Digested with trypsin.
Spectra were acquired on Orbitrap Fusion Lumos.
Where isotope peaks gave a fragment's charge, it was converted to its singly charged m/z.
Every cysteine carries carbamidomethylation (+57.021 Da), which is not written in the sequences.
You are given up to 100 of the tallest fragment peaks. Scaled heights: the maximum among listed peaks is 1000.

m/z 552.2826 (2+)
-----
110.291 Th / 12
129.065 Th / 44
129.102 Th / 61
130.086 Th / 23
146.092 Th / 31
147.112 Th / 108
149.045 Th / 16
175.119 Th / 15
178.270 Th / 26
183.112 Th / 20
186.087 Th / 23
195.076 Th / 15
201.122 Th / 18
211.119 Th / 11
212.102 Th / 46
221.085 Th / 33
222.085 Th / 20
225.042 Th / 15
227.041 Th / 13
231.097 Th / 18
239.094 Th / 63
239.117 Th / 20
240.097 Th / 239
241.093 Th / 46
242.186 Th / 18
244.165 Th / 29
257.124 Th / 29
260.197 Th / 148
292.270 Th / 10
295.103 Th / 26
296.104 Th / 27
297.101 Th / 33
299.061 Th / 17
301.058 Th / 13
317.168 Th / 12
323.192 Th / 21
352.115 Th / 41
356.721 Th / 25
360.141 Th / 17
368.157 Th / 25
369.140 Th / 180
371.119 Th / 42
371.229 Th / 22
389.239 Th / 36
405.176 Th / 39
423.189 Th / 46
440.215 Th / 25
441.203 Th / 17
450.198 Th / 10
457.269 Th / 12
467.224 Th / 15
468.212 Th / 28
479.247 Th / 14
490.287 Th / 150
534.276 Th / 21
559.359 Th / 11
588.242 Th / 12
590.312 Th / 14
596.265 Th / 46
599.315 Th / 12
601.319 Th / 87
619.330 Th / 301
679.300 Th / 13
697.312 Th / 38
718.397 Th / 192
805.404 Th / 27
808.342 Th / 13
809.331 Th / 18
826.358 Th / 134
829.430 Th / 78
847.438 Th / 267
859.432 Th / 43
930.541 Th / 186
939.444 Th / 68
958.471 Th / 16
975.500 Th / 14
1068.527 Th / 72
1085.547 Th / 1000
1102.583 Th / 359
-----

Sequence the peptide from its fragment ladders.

The precursor appears at m/z 552.2826 with charge 2+; its neutral mass is 1102.551 Da.

y series from the C-terminal end, starting value H2O + H+ (19.018):
y1 147.112: +128.094 = K
y2 260.197: +113.085 = L/I
y3 389.239: +129.042 = E
y4 490.287: +101.048 = T
y5 619.330: +129.043 = E
y6 718.397: +99.067 = V
y7 847.438: +129.041 = E
y8 975.500: +128.062 = Q
MH+ minus the last y ion: 128.06 = Q

QQEVETELK matches; calculated mass 1102.551 Da. Telling L from I takes more than these masses.

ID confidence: 99%
Annotation:
129.102  y1-H2O
130.086  y1-NH3
147.112  y1
231.097  internal ET
239.117  b2-H2O
240.097  b2-NH3
242.186  y2-H2O
257.124  b2
260.197  y2
360.141  internal ETE
368.157  b3-H2O
369.140  b3-NH3
371.229  y3-H2O
389.239  y3
467.224  b4-H2O
468.212  b4-NH3
479.247  y8-H2O++
490.287  y4
596.265  b5-H2O
601.319  y5-H2O
619.330  y5
697.312  b6-H2O
718.397  y6
826.358  b7-H2O
829.430  y7-H2O
847.438  y7
939.444  b8-H2O
958.471  y8-NH3
975.500  y8